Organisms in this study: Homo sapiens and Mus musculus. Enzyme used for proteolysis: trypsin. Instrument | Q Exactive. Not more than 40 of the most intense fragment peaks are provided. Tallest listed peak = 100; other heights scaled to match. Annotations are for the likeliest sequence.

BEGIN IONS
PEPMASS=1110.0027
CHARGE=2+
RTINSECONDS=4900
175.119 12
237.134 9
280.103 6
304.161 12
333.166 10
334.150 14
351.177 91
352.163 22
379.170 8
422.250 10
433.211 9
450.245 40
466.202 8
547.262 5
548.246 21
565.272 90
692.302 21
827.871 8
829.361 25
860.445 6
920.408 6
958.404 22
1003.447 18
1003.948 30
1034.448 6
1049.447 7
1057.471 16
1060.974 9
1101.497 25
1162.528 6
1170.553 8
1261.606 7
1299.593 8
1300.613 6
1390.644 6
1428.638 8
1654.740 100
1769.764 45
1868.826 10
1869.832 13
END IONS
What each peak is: y(1) = 175.119, y(2) = 304.161, y(6) = 692.302, y(7) = 829.361, y(8) = 958.404, y(9) = 1057.471, y(10) = 1170.553, y(11) = 1299.593, y(12) = 1428.638, y(14) = 1654.740, y(14)(2+) = 827.871, y(15) = 1769.764, y(16) = 1868.826, y(17)(2+) = 1003.447, b(3) = 351.177, b(4) = 450.245, b(5) = 565.272, b(8) = 920.408, b(9) = 1049.447, b(10) = 1162.528, b(11) = 1261.606, b(12) = 1390.644, b(3)-H2O = 333.166, b(3)-NH3 = 334.150, b(5)-H2O = 547.262, b(5)-NH3 = 548.246, a(4) = 422.250, precursor-NH3(2+) = 1101.497, int(HV) = 237.134, int(HVD) = 352.163, int(NHVD) = 466.202, y(17)(2+) iso1 = 1003.948, y(16) iso1 = 1869.832
Sequences that fit:
1. VNHVDPEEEIVEHGAMEER [0.99]
PTMs: none; Monoisotopic mass: 2217.9961 Da; Mass error: -2.3 ppm; Intensity explained: 94%; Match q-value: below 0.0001; Protein match: Sperm-associated antigen 5 (SPAG5, Q96R06); Position in protein: 260-278; Protein's organism: Homo sapiens; Measured neutral mass: 2217.991 Da; Order taken from the database: V1-N2, P6-E7, G14-E17